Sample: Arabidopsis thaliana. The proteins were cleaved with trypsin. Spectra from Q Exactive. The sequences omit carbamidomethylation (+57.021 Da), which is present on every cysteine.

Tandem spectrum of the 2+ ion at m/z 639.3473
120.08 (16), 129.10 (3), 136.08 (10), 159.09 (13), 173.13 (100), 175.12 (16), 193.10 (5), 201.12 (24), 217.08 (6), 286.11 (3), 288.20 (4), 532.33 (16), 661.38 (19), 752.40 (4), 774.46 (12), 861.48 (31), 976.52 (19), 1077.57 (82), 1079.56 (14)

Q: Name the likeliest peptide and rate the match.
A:
- TVTDSLEMLIR (confidence 0.99)

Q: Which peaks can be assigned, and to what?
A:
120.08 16 unknown
129.10 3 unknown
136.08 10 unknown
159.09 13 unknown
173.13 100 a2
175.12 16 y1
193.10 5 unknown
201.12 24 b2
217.08 6 internal TD
286.11 3 unknown
288.20 4 y2
532.33 16 y4
661.38 19 y5
752.40 4 unknown
774.46 12 y6
861.48 31 y7
976.52 19 y8
1077.57 82 y9
1079.56 14 unknown

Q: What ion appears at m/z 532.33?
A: The identity of the m/z 532.33 peak is y4: the last 4 residues (MLIR), charge 1+.

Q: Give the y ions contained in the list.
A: y1, y2, y4, y5, y6, y7, y8 and y9.

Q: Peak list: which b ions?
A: b2.